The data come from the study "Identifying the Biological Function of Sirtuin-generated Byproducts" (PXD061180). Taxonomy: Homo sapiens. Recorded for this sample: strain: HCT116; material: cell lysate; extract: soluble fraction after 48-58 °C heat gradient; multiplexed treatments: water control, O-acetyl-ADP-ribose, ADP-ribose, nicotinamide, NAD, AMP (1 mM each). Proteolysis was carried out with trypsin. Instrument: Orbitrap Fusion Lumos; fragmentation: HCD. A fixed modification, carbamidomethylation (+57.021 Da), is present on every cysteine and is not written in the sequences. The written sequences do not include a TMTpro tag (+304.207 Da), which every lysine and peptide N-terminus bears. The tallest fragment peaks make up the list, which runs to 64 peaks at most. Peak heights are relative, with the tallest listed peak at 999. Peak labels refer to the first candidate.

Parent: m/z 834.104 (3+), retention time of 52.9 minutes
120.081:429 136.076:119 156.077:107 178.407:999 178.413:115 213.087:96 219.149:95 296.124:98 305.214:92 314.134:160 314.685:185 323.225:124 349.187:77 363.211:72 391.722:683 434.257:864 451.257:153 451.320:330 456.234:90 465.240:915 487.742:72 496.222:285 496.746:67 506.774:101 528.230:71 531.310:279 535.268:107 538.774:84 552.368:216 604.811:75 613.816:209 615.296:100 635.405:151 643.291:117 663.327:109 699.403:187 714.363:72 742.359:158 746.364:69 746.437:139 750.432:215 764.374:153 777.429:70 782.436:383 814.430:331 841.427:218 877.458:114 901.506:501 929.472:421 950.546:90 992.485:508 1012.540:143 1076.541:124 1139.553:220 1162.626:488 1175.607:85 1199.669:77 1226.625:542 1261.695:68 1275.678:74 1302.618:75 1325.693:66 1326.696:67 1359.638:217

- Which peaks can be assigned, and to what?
  * 451.320 = y1 +K
* 552.368 = y2 +T
* 699.403 = y3 +M[+15.9949]
* 814.430 = y4 +D
* 1226.625 = y8
* 613.816 = y8++
* 1325.693 = y9 +V
* 434.257 = b1 +E
* 531.310 = b2 +P
* 782.436 = b5 +PPG
* 929.472 = b6 +M[+15.9949]
* 1076.541 = b7 +F
* 1175.607 = b8 +V
* 635.405 = y3-CH4SO
* 750.432 = y4-CH4SO
* 950.546 = y6-CH4SO
* 1162.626 = y8-CH4SO
* 604.811 = y8-H2O++
* 1261.695 = y9-CH4SO
* 1012.540 = b7-CH4SO
* 296.124 = PDT-H2O internal
* 314.134 = PDT internal
* 349.187 = PPPG internal
* 496.222 = PPPGM[+15.9949] internal
* 528.230 = PDTVD internal
* 643.291 = PPPGM[+15.9949]F internal
* 120.081 = F immonium
* 305.214 = cleaved tag
* 1326.696 = y9 iso1

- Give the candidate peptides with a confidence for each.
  {"EPPPGM[+15.9949]FVVPDTVDM[+15.9949]TK": "99%"}